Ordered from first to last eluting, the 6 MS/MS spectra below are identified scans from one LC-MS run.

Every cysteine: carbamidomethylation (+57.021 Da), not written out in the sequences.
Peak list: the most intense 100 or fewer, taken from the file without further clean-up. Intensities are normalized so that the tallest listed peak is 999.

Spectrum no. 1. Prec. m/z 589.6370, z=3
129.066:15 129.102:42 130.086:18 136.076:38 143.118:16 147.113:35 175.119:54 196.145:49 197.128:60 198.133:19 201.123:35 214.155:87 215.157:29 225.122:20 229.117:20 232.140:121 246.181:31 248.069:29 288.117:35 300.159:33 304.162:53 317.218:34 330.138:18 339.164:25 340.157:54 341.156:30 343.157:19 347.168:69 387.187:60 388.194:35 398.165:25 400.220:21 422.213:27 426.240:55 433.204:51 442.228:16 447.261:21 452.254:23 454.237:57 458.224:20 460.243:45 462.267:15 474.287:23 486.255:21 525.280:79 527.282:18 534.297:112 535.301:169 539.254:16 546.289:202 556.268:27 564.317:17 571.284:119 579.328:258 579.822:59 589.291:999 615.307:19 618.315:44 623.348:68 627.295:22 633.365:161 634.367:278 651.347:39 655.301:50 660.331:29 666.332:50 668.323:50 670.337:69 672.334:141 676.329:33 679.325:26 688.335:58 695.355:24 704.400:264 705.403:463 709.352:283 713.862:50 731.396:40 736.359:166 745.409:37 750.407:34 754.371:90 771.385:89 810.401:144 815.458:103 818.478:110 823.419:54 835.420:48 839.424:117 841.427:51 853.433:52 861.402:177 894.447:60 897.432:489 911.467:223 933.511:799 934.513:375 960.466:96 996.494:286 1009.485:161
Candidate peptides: {"GKVDTNGVVSTYLEER": 0.99}
Calculated mass: 1765.8846 Da
Mass error: +2.6 ppm
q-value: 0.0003
Ions assigned:
175.119  y1
304.162  y2
433.204  y3
546.289  y4
709.352  y5
810.401  y6
897.432  y7
996.494  y8
400.220  b4
615.307  b6
672.334  b7
655.301  b7-NH3
754.371  b8-NH3
136.076  Imm-Y

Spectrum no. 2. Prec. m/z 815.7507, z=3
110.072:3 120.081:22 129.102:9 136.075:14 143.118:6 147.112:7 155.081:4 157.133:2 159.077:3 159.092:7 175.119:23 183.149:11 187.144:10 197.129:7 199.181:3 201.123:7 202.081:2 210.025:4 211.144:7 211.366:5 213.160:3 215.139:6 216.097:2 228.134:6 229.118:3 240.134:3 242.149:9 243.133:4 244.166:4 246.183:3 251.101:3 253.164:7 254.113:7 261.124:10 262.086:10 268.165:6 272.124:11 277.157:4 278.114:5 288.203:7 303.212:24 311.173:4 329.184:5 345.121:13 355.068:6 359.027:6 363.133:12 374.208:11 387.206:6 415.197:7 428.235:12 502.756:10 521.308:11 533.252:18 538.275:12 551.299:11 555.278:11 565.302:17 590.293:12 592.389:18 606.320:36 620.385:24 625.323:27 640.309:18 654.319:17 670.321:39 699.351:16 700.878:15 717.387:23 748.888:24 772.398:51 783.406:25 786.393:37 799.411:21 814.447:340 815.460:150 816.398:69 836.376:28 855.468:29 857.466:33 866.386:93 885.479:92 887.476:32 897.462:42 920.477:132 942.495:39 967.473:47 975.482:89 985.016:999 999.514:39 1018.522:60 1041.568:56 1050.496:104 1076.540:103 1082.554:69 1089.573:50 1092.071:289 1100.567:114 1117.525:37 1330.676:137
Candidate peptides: {"LRPEEFIGGTFTISNLGM(ox)YGVK": 0.90}
Calculated mass: 2444.2410 Da
Mass error: -4.4 ppm
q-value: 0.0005
Ions assigned:
147.112  y1
246.183  y2
670.321  y6
783.406  y7
897.462  y8
975.482  y18++
625.323  b5
772.398  b6
885.479  b7
942.495  b8
999.514  b9
1100.567  b10
129.102  y1-H2O
606.320  y6-CH4SO
920.477  y9-CH4SO
253.164  b2-NH3
175.119  b3-H2O++
240.134  b4-NH3++
1082.554  b10-H2O
1330.676  b12-H2O
216.097  int. GGT
228.134  int. IGG
120.081  Imm-F
136.075  Imm-Y

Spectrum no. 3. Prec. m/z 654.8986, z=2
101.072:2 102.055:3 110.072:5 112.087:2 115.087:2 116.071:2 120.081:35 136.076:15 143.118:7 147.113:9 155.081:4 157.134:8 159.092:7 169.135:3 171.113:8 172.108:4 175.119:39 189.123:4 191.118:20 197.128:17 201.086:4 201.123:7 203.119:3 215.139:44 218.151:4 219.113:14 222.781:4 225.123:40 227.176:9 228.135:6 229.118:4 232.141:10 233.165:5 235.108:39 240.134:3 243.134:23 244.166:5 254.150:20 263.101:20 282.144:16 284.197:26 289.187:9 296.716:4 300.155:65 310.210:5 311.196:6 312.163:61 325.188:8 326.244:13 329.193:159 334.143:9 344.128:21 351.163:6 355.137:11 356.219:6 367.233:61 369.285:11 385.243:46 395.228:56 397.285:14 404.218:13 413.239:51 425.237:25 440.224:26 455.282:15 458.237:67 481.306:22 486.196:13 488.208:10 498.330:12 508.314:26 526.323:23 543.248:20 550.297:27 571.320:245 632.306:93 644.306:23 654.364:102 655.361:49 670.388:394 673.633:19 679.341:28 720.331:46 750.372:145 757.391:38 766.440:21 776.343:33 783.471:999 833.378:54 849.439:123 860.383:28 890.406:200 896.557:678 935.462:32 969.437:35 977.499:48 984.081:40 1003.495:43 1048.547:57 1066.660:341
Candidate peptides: {"ELGLILVIEPGR": 0.99}
Calculated mass: 1307.7813 Da
Mass error: +1.0 ppm
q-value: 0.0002
Ions assigned:
175.119  y1
232.141  y2
329.193  y3
458.237  y4
571.320  y5
670.388  y6
783.471  y7
896.557  y8
1066.660  y10
243.134  b2
300.155  b3
413.239  b4
526.323  b5
440.224  y4-H2O
766.440  y7-NH3
225.123  b2-H2O
282.144  b3-H2O
395.228  b4-H2O
508.314  b5-H2O
102.055  a1
215.139  a2
385.243  a4
498.330  a5
143.118  int. LG-CO
155.081  int. PG
171.113  int. LG
227.176  int. LI
284.197  int. LGL
326.244  int. ILV
112.087  Imm-R-NH3
Probably co-isolated: DFAQVAEFLDR [z=2] - b2 263.101, y4 550.297, b6 632.306, y5 679.341, y8 977.499, y9 1048.547

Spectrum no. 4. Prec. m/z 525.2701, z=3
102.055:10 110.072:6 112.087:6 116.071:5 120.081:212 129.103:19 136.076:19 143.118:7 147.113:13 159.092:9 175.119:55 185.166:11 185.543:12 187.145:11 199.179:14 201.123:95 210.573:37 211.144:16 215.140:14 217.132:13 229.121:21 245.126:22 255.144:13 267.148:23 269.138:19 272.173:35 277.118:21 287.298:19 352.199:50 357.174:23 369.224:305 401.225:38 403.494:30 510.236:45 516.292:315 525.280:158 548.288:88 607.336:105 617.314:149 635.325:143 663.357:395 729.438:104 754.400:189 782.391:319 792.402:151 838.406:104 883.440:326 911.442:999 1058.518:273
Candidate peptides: {"RPFFSFEFFPPR": 0.99}
Calculated mass: 1572.7878 Da
Mass error: +0.4 ppm
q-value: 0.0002
Ions assigned:
175.119  y1
272.173  y2
369.224  y3
516.292  y4
663.357  y5
792.402  y6
401.225  b3
548.288  b4
635.325  b5
782.391  b6
911.442  b7
1058.518  b8
255.144  y2-NH3
352.199  y3-NH3
617.314  b5-H2O
607.336  a5
754.400  a6
883.440  a7
217.132  int. PF-CO
245.126  int. PF
277.118  int. FE
102.055  Imm-E
112.087  Imm-R-NH3
120.081  Imm-F

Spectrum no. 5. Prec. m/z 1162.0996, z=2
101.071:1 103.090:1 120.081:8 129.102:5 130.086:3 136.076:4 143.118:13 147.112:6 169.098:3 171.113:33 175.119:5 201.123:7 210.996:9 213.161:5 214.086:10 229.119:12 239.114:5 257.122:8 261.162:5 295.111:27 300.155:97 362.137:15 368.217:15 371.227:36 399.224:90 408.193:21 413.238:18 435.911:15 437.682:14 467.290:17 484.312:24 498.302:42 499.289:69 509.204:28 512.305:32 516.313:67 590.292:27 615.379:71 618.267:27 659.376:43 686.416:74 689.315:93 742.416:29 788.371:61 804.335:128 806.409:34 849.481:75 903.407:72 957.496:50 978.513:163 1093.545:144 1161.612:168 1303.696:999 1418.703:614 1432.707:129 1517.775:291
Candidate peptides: {"GLEVLFM(ox)VDPIDEYAVQQLK": 0.99}
Calculated mass: 2322.1817 Da
Mass error: +1.3 ppm
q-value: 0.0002
Ions assigned:
147.112  y1
516.313  y4
615.379  y5
686.416  y6
849.481  y7
978.513  y8
1093.545  y9
1303.696  y11
1418.703  y12
1517.775  y13
171.113  b2
300.155  b3
399.224  b4
512.305  b5
659.376  b6
806.409  b7
129.102  y1-H2O
130.086  y1-NH3
371.227  y3-NH3
498.302  y4-H2O
499.289  y4-NH3
742.416  b7-CH4SO
143.118  a2
484.312  a5
201.123  int. EV-CO
213.161  int. VL
229.119  int. EV
257.122  int. QQ
295.111  int. FM(ox)
362.137  int. M(ox)VD
408.193  int. LFM(ox)
509.204  int. FM(ox)VD
689.315  int. PIDEYA
101.071  Imm-Q
120.081  Imm-F
136.076  Imm-Y

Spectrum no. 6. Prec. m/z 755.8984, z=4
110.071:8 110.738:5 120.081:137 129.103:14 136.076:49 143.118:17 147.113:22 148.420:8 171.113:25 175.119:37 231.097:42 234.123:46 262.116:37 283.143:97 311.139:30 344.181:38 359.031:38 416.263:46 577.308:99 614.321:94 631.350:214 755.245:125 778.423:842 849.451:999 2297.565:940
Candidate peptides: {"FYTELVAVGLLYHLYNQFAFNTLQR": 0.90}
Calculated mass: 3019.5596 Da
Mass error: +1.6 ppm
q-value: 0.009
Ions assigned:
175.119  y1
416.263  y3
631.350  y5
778.423  y6
849.451  y7
311.139  b2
614.321  y5-NH3
283.143  a2
143.118  int. VA-CO
171.113  int. VA
231.097  int. TE
234.123  int. FN-CO
262.116  int. FN
344.181  int. TEL
110.071  Imm-H
120.081  Imm-F
136.076  Imm-Y

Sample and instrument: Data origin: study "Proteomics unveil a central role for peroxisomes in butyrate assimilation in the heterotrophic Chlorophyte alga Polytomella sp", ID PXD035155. The sample was taken from Polytomella sp. SAG 198.80. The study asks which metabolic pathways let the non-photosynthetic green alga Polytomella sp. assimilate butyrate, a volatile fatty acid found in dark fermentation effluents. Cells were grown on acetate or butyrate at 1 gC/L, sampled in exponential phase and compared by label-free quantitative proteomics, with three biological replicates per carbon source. Sample conditions: strain: SAG 198.80; material: cells; medium: HBP medium with butyrate (1 gC/L); time: exponential growth phase. Proteins were digested with trypsin. The experiment used Q Exactive HF as its mass spectrometer.